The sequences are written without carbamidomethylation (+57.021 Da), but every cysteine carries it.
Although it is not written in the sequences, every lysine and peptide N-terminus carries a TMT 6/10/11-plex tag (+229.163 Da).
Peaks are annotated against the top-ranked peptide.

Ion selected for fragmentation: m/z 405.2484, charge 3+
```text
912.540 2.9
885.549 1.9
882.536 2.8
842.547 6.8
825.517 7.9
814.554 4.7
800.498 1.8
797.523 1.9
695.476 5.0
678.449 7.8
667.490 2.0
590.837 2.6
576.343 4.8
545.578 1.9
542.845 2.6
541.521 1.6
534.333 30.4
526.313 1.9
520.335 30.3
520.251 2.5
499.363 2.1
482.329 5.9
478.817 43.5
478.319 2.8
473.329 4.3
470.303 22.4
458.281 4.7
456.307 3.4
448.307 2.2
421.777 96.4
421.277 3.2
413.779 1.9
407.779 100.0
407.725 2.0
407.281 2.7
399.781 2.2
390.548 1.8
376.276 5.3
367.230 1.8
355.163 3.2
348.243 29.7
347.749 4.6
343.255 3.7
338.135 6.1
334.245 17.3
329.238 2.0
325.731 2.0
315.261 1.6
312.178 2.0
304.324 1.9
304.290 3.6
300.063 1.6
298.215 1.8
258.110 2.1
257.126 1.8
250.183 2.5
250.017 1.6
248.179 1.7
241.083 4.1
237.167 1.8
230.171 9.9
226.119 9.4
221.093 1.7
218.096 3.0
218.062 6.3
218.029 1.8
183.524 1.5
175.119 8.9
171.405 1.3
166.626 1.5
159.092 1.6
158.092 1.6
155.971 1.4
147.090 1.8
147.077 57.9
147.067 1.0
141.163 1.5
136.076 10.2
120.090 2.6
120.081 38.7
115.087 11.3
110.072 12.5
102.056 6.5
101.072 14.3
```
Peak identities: [(101.072, "immonium Q"), (120.081, "immonium F"), (147.077, "y1"), (226.119, "internal-PQ"), (230.171, "whole tag"), (250.183, "b2(2+)"), (257.126, "y2-18"), (258.110, "y2-17"), (315.261, "a1"), (343.255, "b1"), (348.243, "b4(2+)"), (355.163, "y3-17"), (421.777, "b5(2+)"), (470.303, "b6(2+)"), (482.329, "b2-17"), (534.333, "b7(2+)"), (678.449, "b4-17"), (695.476, "b4"), (814.554, "a5"), (825.517, "b5-17"), (842.547, "b5")]
What it could be: {"IRPVFPQQ": "confident, 99%"}
Chemical formula: C54[13C]4H93N14[15N]O13; Precursor error: +4.3 ppm; Intensity explained: 49%; Bond coverage: 6 of 7; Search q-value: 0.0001; From protein: Fibrinogen beta chain (Fgb, P14480); Protein's organism: Rattus norvegicus; Observed mass: 1212.723 Da

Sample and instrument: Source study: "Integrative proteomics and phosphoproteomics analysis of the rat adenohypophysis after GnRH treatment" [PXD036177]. Sample source (organism): Rattus norvegicus. Sample conditions: material: adenohypophysis; multiplexed conditions: negative control and GnRH (gonadorelin) treated. Digestion protease: trypsin. Mass spectrometer: Q Exactive HF. Fragmentation method: HCD.